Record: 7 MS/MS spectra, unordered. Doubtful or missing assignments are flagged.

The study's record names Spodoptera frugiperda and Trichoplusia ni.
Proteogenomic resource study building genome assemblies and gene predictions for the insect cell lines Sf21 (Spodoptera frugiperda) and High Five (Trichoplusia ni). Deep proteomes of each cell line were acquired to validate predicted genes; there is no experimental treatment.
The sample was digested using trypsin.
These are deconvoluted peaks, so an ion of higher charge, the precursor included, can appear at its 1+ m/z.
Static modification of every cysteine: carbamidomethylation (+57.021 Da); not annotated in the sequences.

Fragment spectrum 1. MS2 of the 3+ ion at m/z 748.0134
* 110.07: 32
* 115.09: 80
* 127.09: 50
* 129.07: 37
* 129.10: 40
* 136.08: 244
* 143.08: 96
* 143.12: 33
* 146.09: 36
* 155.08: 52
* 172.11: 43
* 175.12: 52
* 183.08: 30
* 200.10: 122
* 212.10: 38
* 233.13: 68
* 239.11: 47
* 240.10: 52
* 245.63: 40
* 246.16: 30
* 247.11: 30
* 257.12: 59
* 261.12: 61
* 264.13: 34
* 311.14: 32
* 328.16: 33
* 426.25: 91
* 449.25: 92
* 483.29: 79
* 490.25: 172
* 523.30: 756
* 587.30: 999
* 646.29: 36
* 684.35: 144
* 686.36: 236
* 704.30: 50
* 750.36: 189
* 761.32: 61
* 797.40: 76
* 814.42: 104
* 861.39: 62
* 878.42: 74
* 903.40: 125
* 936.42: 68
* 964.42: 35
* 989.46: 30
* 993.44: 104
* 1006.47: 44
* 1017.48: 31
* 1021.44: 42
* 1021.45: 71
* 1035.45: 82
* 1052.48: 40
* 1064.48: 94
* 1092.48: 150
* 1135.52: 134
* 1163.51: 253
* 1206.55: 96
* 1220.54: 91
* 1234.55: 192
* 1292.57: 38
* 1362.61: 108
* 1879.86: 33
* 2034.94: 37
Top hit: AM(ox)LRHSGYCAGPHSLEDAPR isolated at M+1 (confidence 15%); or SAAWGGWW(diox)TAGDRSSLASSTR (confidence 5%); or SAAWGGW(diox)WTAGDRSSLASSTR (confidence 5%); or SAAW(diox)GGWWTAGDRSSLASSTR (confidence 5%)
Peak annotations for the first candidate:
* 110.07: 32 [H immonium]
* 115.09: 80 [none]
* 127.09: 50 [none]
* 129.07: 37 [none]
* 129.10: 40 [none]
* 136.08: 244 [Y immonium]
* 143.08: 96 [none]
* 143.12: 33 [none]
* 146.09: 36 [none]
* 155.08: 52 [b2-CH4SO+]
* 172.11: 43 [y3++]
* 175.12: 52 [y1+]
* 183.08: 30 [none]
* 200.10: 122 [none]
* 212.10: 38 [none]
* 233.13: 68 [none]
* 239.11: 47 [none]
* 240.10: 52 [none]
* 245.63: 40 [none]
* 246.16: 30 [none]
* 247.11: 30 [none]
* 257.12: 59 [none]
* 261.12: 61 [none]
* 264.13: 34 [none]
* 311.14: 32 [none]
* 328.16: 33 [none]
* 426.25: 91 [none]
* 449.25: 92 [none]
* 483.29: 79 [none]
* 490.25: 172 [none]
* 523.30: 756 [none]
* 587.30: 999 [none]
* 646.29: 36 [y12-H2O++]
* 684.35: 144 [none]
* 686.36: 236 [none]
* 704.30: 50 [none]
* 750.36: 189 [none]
* 761.32: 61 [none]
* 797.40: 76 [none]
* 814.42: 104 [none]
* 861.39: 62 [none]
* 878.42: 74 [none]
* 903.40: 125 [none]
* 936.42: 68 [none]
* 964.42: 35 [none]
* 989.46: 30 [none]
* 993.44: 104 [none]
* 1006.47: 44 [none]
* 1017.48: 31 [none]
* 1021.44: 42 [none]
* 1021.45: 71 [none]
* 1035.45: 82 [none]
* 1052.48: 40 [none]
* 1064.48: 94 [a9+]
* 1092.48: 150 [b9+]
* 1135.52: 134 [a10+]
* 1163.51: 253 [b10+]
* 1206.55: 96 [none]
* 1220.54: 91 [b11+]
* 1234.55: 192 [none]
* 1292.57: 38 [y12-NH3+]
* 1362.61: 108 [none]
* 1879.86: 33 [none]
* 2034.94: 37 [none]

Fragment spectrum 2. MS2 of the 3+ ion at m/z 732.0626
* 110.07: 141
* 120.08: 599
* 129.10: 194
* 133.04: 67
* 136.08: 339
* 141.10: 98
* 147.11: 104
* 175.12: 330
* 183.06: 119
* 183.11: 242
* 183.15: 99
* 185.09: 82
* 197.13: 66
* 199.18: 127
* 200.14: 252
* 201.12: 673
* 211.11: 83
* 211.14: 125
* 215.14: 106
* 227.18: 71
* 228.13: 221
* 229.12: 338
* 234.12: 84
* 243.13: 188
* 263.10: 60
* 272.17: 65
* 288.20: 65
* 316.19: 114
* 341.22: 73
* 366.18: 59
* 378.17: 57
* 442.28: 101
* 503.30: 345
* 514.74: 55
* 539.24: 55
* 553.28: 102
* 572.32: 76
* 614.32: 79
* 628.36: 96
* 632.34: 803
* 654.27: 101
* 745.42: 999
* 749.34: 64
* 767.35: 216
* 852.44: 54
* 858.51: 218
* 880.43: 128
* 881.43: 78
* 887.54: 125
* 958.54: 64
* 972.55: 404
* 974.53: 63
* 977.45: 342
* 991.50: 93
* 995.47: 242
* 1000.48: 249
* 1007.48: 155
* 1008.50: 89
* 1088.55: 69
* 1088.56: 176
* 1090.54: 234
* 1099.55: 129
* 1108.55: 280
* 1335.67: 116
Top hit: EVLCQHIDLINIIETNLR isolated at M+1 (confidence 99%)
Bond coverage: 11 of 17
Peak annotations:
* 110.07: 141 [H immonium]
* 120.08: 599 [none]
* 129.10: 194 [none]
* 133.04: 67 [C(cam) immonium]
* 136.08: 339 [none]
* 141.10: 98 [none]
* 147.11: 104 [none]
* 175.12: 330 [y1+]
* 183.06: 119 [none]
* 183.11: 242 [none]
* 183.15: 99 [none]
* 185.09: 82 [none]
* 197.13: 66 [none]
* 199.18: 127 [internal-LI-CO]
* 200.14: 252 [internal-IN-CO]
* 201.12: 673 [a2+]
* 211.11: 83 [b2-H2O+]
* 211.14: 125 [none]
* 215.14: 106 [internal-IE-CO]
* 227.18: 71 [internal-LI]
* 228.13: 221 [internal-IN]
* 229.12: 338 [b2+]
* 234.12: 84 [none]
* 243.13: 188 [internal-IE]
* 263.10: 60 [none]
* 272.17: 65 [none]
* 288.20: 65 [y2+]
* 316.19: 114 [none]
* 341.22: 73 [internal-LIN]
* 366.18: 59 [internal-HID]
* 378.17: 57 [none]
* 442.28: 101 [none]
* 503.30: 345 [y4+]
* 514.74: 55 [none]
* 539.24: 55 [internal-LCQH]
* 553.28: 102 [none]
* 572.32: 76 [none]
* 614.32: 79 [y5-H2O+]
* 628.36: 96 [none]
* 632.34: 803 [y5+]
* 654.27: 101 [none]
* 745.42: 999 [y6+]
* 749.34: 64 [b6-H2O+]
* 767.35: 216 [b6+]
* 852.44: 54 [a7+]
* 858.51: 218 [y7+]
* 880.43: 128 [b7+]
* 881.43: 78 [none]
* 887.54: 125 [none]
* 958.54: 64 [none]
* 972.55: 404 [y8+]
* 974.53: 63 [y16-NH3++]
* 977.45: 342 [b8-H2O+]
* 991.50: 93 [none]
* 995.47: 242 [none]
* 1000.48: 249 [none]
* 1007.48: 155 [none]
* 1008.50: 89 [none]
* 1088.55: 69 [none]
* 1088.56: 176 [none]
* 1090.54: 234 [b9-H2O+]
* 1099.55: 129 [none]
* 1108.55: 280 [b9+]
* 1335.67: 116 [b11+]

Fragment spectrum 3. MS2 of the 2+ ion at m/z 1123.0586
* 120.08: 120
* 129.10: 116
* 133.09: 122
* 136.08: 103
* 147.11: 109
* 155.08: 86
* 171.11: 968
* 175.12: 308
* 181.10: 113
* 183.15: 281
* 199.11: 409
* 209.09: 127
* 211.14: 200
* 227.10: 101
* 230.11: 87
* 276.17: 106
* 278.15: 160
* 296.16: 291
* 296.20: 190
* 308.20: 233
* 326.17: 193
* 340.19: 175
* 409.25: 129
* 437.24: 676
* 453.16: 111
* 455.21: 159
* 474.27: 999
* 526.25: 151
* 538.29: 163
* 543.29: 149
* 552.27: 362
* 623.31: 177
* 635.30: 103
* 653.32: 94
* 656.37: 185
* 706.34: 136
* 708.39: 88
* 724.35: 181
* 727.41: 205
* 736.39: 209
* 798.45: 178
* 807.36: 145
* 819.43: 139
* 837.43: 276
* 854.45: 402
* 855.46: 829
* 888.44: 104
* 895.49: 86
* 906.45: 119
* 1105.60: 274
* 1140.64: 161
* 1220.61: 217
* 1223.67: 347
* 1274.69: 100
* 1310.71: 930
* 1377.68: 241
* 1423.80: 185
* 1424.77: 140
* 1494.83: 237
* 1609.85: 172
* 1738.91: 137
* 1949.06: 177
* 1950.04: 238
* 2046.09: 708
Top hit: TPPLEDALSTPNLAALS(ph)PTTR (confidence 99%)
Bond coverage: 11 of 20
Peak annotations:
* 120.08: 120 [none]
* 129.10: 116 [none]
* 133.09: 122 [none]
* 136.08: 103 [none]
* 147.11: 109 [none]
* 155.08: 86 [none]
* 171.11: 968 [a2+]
* 175.12: 308 [y1+]
* 181.10: 113 [b2-H2O+]
* 183.15: 281 [internal-PL-CO]
* 199.11: 409 [b2+]
* 209.09: 127 [none]
* 211.14: 200 [internal-PL]
* 227.10: 101 [none]
* 230.11: 87 [none]
* 276.17: 106 [y2+]
* 278.15: 160 [b3-H2O+]
* 296.16: 291 [b3+]
* 296.20: 190 [none]
* 308.20: 233 [internal-PPL]
* 326.17: 193 [none]
* 340.19: 175 [internal-PLE]
* 409.25: 129 [b4+]
* 437.24: 676 [internal-PPLE]
* 453.16: 111 [none]
* 455.21: 159 [internal-PLED]
* 474.27: 999 [y4+]
* 526.25: 151 [internal-PLEDA]
* 538.29: 163 [b5+]
* 543.29: 149 [y5-H3PO4+]
* 552.27: 362 [internal-PPLED]
* 623.31: 177 [internal-PPLEDA]
* 635.30: 103 [b6-H2O+]
* 653.32: 94 [b6+]
* 656.37: 185 [y6-H3PO4+]
* 706.34: 136 [b7-H2O+]
* 708.39: 88 [none]
* 724.35: 181 [b7+]
* 727.41: 205 [y7-H3PO4+]
* 736.39: 209 [none]
* 798.45: 178 [y8-H3PO4+]
* 807.36: 145 [none]
* 819.43: 139 [b8-H2O+]
* 837.43: 276 [b8+]
* 854.45: 402 [none]
* 855.46: 829 [none]
* 888.44: 104 [none]
* 895.49: 86 [none]
* 906.45: 119 [none]
* 1105.60: 274 [none]
* 1140.64: 161 [none]
* 1220.61: 217 [y11+]
* 1223.67: 347 [y12-H3PO4+]
* 1274.69: 100 [none]
* 1310.71: 930 [y13-H3PO4+]
* 1377.68: 241 [none]
* 1423.80: 185 [y14-H3PO4+]
* 1424.77: 140 [none]
* 1494.83: 237 [y15-H3PO4+]
* 1609.85: 172 [y16-H3PO4+]
* 1738.91: 137 [y17-H3PO4+]
* 1949.06: 177 [none]
* 1950.04: 238 [none]
* 2046.09: 708 [y20-H3PO4+]

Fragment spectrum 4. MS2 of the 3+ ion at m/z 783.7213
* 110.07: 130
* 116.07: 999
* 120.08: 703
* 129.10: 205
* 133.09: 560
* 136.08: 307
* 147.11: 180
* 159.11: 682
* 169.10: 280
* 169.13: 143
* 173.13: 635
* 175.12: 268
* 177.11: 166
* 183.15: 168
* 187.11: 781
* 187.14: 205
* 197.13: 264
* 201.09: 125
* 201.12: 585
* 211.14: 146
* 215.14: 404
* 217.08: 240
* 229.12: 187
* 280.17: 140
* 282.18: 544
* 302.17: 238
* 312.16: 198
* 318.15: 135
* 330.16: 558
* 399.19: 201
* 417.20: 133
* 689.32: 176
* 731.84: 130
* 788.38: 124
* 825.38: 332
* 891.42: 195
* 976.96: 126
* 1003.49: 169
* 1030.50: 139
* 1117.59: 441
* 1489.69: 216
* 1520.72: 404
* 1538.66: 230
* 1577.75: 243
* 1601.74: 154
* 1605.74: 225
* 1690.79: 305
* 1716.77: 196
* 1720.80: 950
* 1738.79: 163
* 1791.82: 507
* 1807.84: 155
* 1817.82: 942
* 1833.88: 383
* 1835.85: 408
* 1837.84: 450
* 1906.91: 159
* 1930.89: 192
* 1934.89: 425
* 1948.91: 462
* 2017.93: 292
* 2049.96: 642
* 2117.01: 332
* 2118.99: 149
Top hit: no peptide assigned

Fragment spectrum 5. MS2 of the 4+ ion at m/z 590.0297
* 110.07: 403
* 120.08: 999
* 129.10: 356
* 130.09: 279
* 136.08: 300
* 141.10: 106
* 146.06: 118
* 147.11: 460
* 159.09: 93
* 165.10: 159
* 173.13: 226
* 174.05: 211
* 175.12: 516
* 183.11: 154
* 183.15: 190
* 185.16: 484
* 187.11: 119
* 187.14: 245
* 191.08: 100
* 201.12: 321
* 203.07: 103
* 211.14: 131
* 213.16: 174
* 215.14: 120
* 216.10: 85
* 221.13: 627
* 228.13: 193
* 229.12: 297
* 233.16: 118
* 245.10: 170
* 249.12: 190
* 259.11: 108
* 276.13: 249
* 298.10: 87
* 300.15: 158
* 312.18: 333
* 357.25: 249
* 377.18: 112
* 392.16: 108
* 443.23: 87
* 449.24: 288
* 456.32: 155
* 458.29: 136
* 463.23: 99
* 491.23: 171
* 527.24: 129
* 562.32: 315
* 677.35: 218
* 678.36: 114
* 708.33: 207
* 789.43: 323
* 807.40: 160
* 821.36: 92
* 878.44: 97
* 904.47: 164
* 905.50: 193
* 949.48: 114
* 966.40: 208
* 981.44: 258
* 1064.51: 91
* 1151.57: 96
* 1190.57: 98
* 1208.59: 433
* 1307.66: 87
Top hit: LSGQDM(ox)SISDVGGW(kyn)NLDIHHR (confidence 85%)
Bond coverage: 10 of 20
Peak annotations:
* 110.07: 403 [H immonium]
* 120.08: 999 [none]
* 129.10: 356 [none]
* 130.09: 279 [none]
* 136.08: 300 [none]
* 141.10: 106 [none]
* 146.06: 118 [none]
* 147.11: 460 [none]
* 159.09: 93 [W immonium]
* 165.10: 159 [none]
* 173.13: 226 [a2+]
* 174.05: 211 [none]
* 175.12: 516 [y1+]
* 183.11: 154 [b2-H2O+]
* 183.15: 190 [none]
* 185.16: 484 [none]
* 187.11: 119 [none]
* 187.14: 245 [none]
* 191.08: 100 [none]
* 201.12: 321 [b2+]
* 203.07: 103 [none]
* 211.14: 131 [none]
* 213.16: 174 [none]
* 215.14: 120 [none]
* 216.10: 85 [none]
* 221.13: 627 [none]
* 228.13: 193 [none]
* 229.12: 297 [none]
* 233.16: 118 [none]
* 245.10: 170 [none]
* 249.12: 190 [none]
* 259.11: 108 [none]
* 276.13: 249 [none]
* 298.10: 87 [none]
* 300.15: 158 [none]
* 312.18: 333 [y2+]
* 357.25: 249 [none]
* 377.18: 112 [none]
* 392.16: 108 [none]
* 443.23: 87 [none]
* 449.24: 288 [y3+]
* 456.32: 155 [none]
* 458.29: 136 [none]
* 463.23: 99 [none]
* 491.23: 171 [none]
* 527.24: 129 [none]
* 562.32: 315 [y4+]
* 677.35: 218 [y5+]
* 678.36: 114 [none]
* 708.33: 207 [none]
* 789.43: 323 [none]
* 807.40: 160 [none]
* 821.36: 92 [none]
* 878.44: 97 [none]
* 904.47: 164 [y7+]
* 905.50: 193 [none]
* 949.48: 114 [none]
* 966.40: 208 [none]
* 981.44: 258 [none]
* 1064.51: 91 [none]
* 1151.57: 96 [y9+]
* 1190.57: 98 [y10-H2O+]
* 1208.59: 433 [y10+]
* 1307.66: 87 [y11+]

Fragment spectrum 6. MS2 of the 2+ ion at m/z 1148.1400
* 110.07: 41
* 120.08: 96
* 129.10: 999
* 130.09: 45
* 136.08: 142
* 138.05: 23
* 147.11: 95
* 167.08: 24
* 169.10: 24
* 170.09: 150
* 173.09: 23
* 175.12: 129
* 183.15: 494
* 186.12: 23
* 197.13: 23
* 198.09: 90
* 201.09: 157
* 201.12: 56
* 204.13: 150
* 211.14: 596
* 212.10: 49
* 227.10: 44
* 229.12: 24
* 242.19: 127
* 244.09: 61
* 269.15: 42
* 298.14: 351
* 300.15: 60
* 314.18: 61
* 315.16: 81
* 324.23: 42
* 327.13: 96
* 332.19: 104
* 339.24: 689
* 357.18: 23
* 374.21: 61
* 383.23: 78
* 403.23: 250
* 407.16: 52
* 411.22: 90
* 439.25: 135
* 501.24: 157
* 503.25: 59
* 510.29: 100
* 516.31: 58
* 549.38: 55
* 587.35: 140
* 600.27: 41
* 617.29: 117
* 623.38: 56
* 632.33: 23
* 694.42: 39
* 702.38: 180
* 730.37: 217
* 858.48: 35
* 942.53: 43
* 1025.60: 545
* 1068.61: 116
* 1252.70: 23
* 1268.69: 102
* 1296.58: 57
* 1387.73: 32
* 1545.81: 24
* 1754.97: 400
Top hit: AEPLKPLYENIPLIDAIAQGK isolated at M+2 (confidence 85%)
Bond coverage: 12 of 20
Peak annotations:
* 110.07: 41 [none]
* 120.08: 96 [none]
* 129.10: 999 [y1-H2O+]
* 130.09: 45 [y1-NH3+]
* 136.08: 142 [Y immonium]
* 138.05: 23 [none]
* 147.11: 95 [y1+]
* 167.08: 24 [none]
* 169.10: 24 [none]
* 170.09: 150 [none]
* 173.09: 23 [a2+]
* 175.12: 129 [none]
* 183.15: 494 [none]
* 186.12: 23 [y2-H2O+]
* 197.13: 23 [none]
* 198.09: 90 [none]
* 201.09: 157 [b2+]
* 201.12: 56 [none]
* 204.13: 150 [y2+]
* 211.14: 596 [none]
* 212.10: 49 [none]
* 227.10: 44 [none]
* 229.12: 24 [none]
* 242.19: 127 [none]
* 244.09: 61 [none]
* 269.15: 42 [none]
* 298.14: 351 [b3+]
* 300.15: 60 [internal-IDA]
* 314.18: 61 [y3-H2O+]
* 315.16: 81 [y3-NH3+]
* 324.23: 42 [internal-IPL]
* 327.13: 96 [none]
* 332.19: 104 [y3+]
* 339.24: 689 [internal-PLK]
* 357.18: 23 [internal-ENI]
* 374.21: 61 [internal-PLY]
* 383.23: 78 [a4+]
* 403.23: 250 [y4+]
* 407.16: 52 [internal-YEN]
* 411.22: 90 [b4+]
* 439.25: 135 [internal-PLID]
* 501.24: 157 [none]
* 503.25: 59 [internal-PLYE]
* 510.29: 100 [internal-PLIDA]
* 516.31: 58 [y5+]
* 549.38: 55 [internal-PLKPL]
* 587.35: 140 [y6+]
* 600.27: 41 [none]
* 617.29: 117 [internal-PLYEN]
* 623.38: 56 [internal-PLIDAI]
* 632.33: 23 [none]
* 694.42: 39 [none]
* 702.38: 180 [y7+]
* 730.37: 217 [internal-PLYENI]
* 858.48: 35 [none]
* 942.53: 43 [none]
* 1025.60: 545 [y10+]
* 1068.61: 116 [none]
* 1252.70: 23 [none]
* 1268.69: 102 [b11+]
* 1296.58: 57 [none]
* 1387.73: 32 [none]
* 1545.81: 24 [none]
* 1754.97: 400 [y16+]

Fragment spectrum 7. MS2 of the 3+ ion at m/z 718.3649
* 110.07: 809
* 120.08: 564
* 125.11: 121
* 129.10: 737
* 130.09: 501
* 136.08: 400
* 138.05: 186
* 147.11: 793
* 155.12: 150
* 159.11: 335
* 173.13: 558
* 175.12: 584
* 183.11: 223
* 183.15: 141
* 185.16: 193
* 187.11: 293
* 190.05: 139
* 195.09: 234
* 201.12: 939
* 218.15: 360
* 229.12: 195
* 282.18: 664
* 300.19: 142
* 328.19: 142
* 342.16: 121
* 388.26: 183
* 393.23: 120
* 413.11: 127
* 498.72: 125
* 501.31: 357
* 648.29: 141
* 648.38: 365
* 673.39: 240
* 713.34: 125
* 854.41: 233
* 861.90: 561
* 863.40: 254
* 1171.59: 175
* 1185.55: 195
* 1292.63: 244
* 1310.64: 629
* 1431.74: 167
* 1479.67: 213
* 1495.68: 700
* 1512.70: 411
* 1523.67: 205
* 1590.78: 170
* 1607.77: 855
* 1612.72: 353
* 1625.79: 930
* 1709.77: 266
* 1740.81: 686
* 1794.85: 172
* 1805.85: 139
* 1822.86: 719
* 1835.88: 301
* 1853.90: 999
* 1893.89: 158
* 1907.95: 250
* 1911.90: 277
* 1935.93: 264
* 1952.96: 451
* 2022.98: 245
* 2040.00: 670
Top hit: LSVLDLSDNAFGPIGVEGLAK plus a calcium ion in place of two protons (+37.947 Da), site not determined (confidence 90%)
Peak annotations:
* 110.07: 809 [none]
* 120.08: 564 [F immonium]
* 125.11: 121 [none]
* 129.10: 737 [y1-H2O+]
* 130.09: 501 [y1-NH3+]
* 136.08: 400 [none]
* 138.05: 186 [none]
* 147.11: 793 [y1+]
* 155.12: 150 [none]
* 159.11: 335 [internal-SV-CO]
* 173.13: 558 [a2+]
* 175.12: 584 [none]
* 183.11: 223 [b2-H2O+]
* 183.15: 141 [none]
* 185.16: 193 [none]
* 187.11: 293 [internal-SV]
* 190.05: 139 [none]
* 195.09: 234 [none]
* 201.12: 939 [b2+]
* 218.15: 360 [y2+]
* 229.12: 195 [internal-LD]
* 282.18: 664 [b3-H2O+]
* 300.19: 142 [b3+]
* 328.19: 142 [internal-VLD]
* 342.16: 121 [none]
* 388.26: 183 [none]
* 393.23: 120 [none]
* 413.11: 127 [none]
* 498.72: 125 [none]
* 501.31: 357 [none]
* 648.29: 141 [none]
* 648.38: 365 [none]
* 673.39: 240 [y7+]
* 713.34: 125 [y14++]
* 854.41: 233 [none]
* 861.90: 561 [y17-H2O++]
* 863.40: 254 [none]
* 1171.59: 175 [none]
* 1185.55: 195 [none]
* 1292.63: 244 [none]
* 1310.64: 629 [none]
* 1431.74: 167 [none]
* 1479.67: 213 [none]
* 1495.68: 700 [y15-NH3+]
* 1512.70: 411 [y15+]
* 1523.67: 205 [none]
* 1590.78: 170 [none]
* 1607.77: 855 [y16-H2O+]
* 1612.72: 353 [none]
* 1625.79: 930 [y16+]
* 1709.77: 266 [none]
* 1740.81: 686 [y17+]
* 1794.85: 172 [a18+]
* 1805.85: 139 [none]
* 1822.86: 719 [b18+]
* 1835.88: 301 [y18-H2O+]
* 1853.90: 999 [y18+]
* 1893.89: 158 [none]
* 1907.95: 250 [a19+]
* 1911.90: 277 [none]
* 1935.93: 264 [b19+]
* 1952.96: 451 [y19+]
* 2022.98: 245 [y20-NH3+]
* 2040.00: 670 [y20+]